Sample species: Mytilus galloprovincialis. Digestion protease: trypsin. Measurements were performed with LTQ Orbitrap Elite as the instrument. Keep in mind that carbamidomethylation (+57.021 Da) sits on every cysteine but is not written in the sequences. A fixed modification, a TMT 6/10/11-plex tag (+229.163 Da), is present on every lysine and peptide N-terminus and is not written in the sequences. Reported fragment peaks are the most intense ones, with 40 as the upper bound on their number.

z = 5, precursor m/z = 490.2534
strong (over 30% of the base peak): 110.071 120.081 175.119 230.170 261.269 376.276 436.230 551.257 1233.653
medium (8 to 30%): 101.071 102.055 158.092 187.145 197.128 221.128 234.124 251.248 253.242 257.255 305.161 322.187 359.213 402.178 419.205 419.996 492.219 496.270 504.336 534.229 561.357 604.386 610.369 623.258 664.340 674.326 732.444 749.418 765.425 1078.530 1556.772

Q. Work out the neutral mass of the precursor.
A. 2446.231 Da, calculated as (m/z − 1.00728) × 5.

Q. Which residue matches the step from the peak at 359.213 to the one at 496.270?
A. Observed 137.057, residue mass 137.059, matched to histidine (H).

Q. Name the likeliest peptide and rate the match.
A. EHQLRPQDHGEINLDNFR (prob. 0.99)

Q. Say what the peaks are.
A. 110.07 H immonium | 551.26 y4 | 436.23 y3 | 175.12 y1 | 1233.65 b8 | 120.08 F immonium | 230.17 tag ion | 322.19 y2 | 664.34 y5 | 359.21 b1 | 1556.77 b11 | 305.16 y2-17 | 534.23 y4-17 | 496.27 b2 | 102.06 E immonium | 158.09 y1-17 | 419.21 y3-17 | 101.07 Q immonium

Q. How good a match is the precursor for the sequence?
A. The mass error is +0.1 ppm, as the calculated m/z is 490.2534.